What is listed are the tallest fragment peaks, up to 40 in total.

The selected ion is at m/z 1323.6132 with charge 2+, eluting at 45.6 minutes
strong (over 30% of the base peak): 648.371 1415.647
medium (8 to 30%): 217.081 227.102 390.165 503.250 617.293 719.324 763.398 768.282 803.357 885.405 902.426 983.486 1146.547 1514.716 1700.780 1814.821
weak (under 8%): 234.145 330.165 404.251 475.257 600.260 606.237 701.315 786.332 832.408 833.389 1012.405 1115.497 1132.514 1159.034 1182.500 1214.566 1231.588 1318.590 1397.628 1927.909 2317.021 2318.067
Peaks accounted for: 234.15 [y2 +SK]; 404.25 [y4 +GL]; 648.37 [y6 +PF]; 763.40 [y7 +D]; 983.49 [y9 +GY]; 1146.55 [y10 +Y]; 1318.59 [y12 +GD]; 1415.65 [y13 +P]; 1514.72 [y14 +V]; 1700.78 [y16 +GE]; 1814.82 [y17 +N]; 1927.91 [y18 +L]; 1159.03 [y21^2 +PEY]; 217.08 [b2 +SE]; 330.17 [b3 +I]; 719.32 [b6 +PEY]; 832.41 [b7 +L]; 1132.51 [b10 +NGE]; 1231.59 [b11 +V]; 1397.63 [y13-H2O]; 701.32 [b6-H2O]; 1115.50 [b10-NH3]; 1214.57 [b11-NH3]; 227.10 [internal PE]; 390.17 [internal PEY]; 503.25 [internal IPEY]; 617.29 [internal PEYLN]
Possible identities:
1. SEIPEYLNGEVPGDYGYDPFGLSK, high
Formula: C121H172N26O41
Error: -2.1 ppm
Intensity explained: 82%
Bond coverage: 14 of 23
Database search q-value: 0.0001
Precursor neutral mass: 2645.212 Da
Order not fixed by the main ion series: S1-E2, P4-Y6, G9-E10, G13-D14, G16-Y17, P19-F20, G21-L22, S23-K24

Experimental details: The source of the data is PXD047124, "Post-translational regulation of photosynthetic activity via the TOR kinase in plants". Sample organism: Nicotiana benthamiana. Protease for the digest: trypsin. The mass spectrometer used was Q Exactive, with HCD as the fragmentation method.